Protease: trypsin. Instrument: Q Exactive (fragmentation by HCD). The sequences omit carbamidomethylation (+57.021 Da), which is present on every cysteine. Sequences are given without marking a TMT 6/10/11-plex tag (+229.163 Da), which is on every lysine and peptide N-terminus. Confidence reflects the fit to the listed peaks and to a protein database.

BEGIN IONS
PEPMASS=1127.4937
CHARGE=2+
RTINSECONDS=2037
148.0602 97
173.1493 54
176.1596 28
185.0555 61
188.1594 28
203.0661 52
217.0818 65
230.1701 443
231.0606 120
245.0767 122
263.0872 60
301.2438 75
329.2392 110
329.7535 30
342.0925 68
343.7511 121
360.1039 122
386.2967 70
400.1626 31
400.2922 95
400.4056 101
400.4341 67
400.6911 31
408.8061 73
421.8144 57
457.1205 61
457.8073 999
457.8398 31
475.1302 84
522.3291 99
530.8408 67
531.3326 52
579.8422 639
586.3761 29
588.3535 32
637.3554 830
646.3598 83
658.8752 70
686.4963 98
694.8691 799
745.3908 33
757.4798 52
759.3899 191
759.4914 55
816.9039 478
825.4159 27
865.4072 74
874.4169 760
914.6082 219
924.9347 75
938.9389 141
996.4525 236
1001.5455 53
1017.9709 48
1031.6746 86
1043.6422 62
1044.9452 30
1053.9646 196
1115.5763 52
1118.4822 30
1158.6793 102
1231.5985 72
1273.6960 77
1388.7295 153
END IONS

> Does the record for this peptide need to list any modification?
No.

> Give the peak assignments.
y1 +E = 148.0602, y2 +D = 263.0872, b1 +V = 329.2392, b2 +K = 686.4963, b4 +LD = 914.6082, b5 +E = 1043.6422, b6 +D = 1158.6793, b7 +D = 1273.6960, b7^2+ = 637.3554, b8 +D = 1388.7295, b8^2+ = 694.8691, b9^2+ +E = 759.3899, b10^2+ +D = 816.9039, b11^2+ +D = 874.4169, b12^2+ +E = 938.9389, b13^2+ +D = 996.4525, b14^2+ +D = 1053.9646, y2-H2O = 245.0767, y3-H2O = 360.1039, b11-H2O^2+ = 865.4072, a1 = 301.2438, parent-H2O^2+ = 1118.4822, int(DD-CO) = 203.0661, int(DD) = 231.0606, int(DEDD) = 475.1302, int(KLD) = 586.3761, tag ion = 230.1701

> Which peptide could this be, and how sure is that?
1. VKLDEDDDEDDEDDE	99%

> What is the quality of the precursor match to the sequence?
Compared with the calculated m/z (1127.4922), the error amounts to +1.4 ppm.